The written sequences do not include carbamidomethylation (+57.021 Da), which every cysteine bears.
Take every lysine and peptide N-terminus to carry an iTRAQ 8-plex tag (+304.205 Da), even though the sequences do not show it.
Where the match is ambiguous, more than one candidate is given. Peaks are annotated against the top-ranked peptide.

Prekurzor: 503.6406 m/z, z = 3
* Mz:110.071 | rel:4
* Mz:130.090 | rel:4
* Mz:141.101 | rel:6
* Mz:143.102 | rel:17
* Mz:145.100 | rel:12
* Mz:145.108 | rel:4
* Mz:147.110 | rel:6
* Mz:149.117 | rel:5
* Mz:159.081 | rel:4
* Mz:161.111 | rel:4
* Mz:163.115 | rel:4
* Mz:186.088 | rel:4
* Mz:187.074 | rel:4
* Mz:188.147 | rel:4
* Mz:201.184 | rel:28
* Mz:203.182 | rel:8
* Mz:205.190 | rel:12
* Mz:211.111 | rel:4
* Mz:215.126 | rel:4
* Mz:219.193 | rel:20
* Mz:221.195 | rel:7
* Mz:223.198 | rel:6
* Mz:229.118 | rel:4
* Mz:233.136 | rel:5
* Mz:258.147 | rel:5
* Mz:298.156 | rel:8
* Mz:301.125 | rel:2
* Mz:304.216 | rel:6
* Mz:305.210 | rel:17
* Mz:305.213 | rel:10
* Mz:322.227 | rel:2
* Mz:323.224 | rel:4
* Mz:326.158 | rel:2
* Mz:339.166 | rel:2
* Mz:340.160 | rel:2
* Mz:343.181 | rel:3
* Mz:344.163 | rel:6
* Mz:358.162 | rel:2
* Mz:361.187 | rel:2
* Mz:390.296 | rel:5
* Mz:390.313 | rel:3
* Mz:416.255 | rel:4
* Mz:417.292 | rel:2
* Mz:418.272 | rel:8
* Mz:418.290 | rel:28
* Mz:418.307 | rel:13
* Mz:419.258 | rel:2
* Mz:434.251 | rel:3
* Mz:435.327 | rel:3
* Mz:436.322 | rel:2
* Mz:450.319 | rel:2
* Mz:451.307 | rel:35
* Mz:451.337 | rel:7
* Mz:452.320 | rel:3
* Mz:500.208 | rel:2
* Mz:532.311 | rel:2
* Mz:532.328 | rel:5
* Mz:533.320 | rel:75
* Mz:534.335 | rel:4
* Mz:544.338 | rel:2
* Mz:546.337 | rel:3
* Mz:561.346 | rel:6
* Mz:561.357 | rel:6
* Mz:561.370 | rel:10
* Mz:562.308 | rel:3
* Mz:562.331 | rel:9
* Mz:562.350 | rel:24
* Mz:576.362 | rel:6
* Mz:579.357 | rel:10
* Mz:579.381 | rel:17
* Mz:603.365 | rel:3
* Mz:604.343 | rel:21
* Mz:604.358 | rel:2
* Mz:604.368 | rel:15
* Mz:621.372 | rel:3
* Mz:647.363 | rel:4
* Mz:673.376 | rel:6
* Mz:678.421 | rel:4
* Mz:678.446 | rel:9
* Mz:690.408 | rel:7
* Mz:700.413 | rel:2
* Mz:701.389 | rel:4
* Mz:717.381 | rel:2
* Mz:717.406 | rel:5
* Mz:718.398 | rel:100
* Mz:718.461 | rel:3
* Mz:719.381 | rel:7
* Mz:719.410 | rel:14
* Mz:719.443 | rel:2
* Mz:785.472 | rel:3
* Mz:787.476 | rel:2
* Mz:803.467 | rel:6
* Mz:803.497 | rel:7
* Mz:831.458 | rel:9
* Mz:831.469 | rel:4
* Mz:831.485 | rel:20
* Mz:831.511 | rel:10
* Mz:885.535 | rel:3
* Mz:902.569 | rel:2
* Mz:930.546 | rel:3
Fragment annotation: 451.307 y1 +K, 579.381 y2 +Q, 678.446 y3 +V, 546.337 y7++, 418.290 b1 +I, 533.320 b2 +D, 604.358 b3 +A, 718.398 b4 +N, 831.485 b5 +L, 930.546 b6 +V, 561.357 y2-H2O, 562.350 y2-NH3, 700.413 b4-H2O, 701.389 b4-NH3, 390.296 a1, 576.362 a3, 690.408 a4, 803.497 a5, 305.210 tag ion, 719.410 b4 isotope
Leading candidate: IDANLVQK (almost certain)
Elemental formula: C53[13C]14H117N17[15N]2O19
Monoisotopic mass: 1507.9184 Da
Explained intensity: 46%
Bond coverage: 7 of 7
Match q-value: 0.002

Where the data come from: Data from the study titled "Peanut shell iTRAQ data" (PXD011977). The biological source of the sample is Arachis hypogaea. The sample: run type: fraction series; material: shell; extract: high-pH reversed-phase peptide fraction; itraq channels: mixed treatment conditions. The proteins had been digested by trypsin. The instrument used was TripleTOF 5600.